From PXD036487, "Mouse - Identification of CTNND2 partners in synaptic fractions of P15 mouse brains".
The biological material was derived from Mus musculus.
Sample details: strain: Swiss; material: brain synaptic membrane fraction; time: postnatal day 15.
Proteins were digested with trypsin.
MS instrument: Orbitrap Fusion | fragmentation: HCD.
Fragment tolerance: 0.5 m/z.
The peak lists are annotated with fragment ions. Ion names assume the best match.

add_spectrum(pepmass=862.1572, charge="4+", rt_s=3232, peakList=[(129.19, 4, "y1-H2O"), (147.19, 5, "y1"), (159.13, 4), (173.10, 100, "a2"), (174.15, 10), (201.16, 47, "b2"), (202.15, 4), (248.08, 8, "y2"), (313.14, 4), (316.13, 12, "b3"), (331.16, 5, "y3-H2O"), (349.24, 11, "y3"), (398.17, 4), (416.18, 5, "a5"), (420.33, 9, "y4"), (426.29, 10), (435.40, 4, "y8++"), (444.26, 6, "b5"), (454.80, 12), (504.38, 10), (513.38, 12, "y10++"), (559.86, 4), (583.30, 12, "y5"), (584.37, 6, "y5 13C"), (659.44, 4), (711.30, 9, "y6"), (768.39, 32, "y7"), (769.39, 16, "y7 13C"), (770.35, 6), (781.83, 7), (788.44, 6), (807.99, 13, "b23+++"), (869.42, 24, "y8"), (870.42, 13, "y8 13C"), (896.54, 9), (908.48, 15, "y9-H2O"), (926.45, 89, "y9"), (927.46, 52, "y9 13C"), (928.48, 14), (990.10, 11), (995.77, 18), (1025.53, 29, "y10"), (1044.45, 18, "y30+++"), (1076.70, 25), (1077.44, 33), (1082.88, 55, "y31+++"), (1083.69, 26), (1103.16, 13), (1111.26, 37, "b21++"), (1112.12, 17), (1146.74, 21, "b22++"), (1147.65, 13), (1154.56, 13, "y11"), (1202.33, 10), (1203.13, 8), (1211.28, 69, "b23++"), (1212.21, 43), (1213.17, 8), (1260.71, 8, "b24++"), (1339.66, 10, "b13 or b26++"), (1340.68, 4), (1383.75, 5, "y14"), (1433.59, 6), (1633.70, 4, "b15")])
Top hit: SLDGASVSENHEIYMKDSVSAAEVGTGQYATTK, 99%
PTMs: none | Calculated monoisotopic mass: 3444.5991 Da | Precursor error: +0.2 ppm | Share of listed intensity explained: 69% | Backbone bonds with an ion: 17 of 32 | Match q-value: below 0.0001 | Neutral mass: 3444.600 Da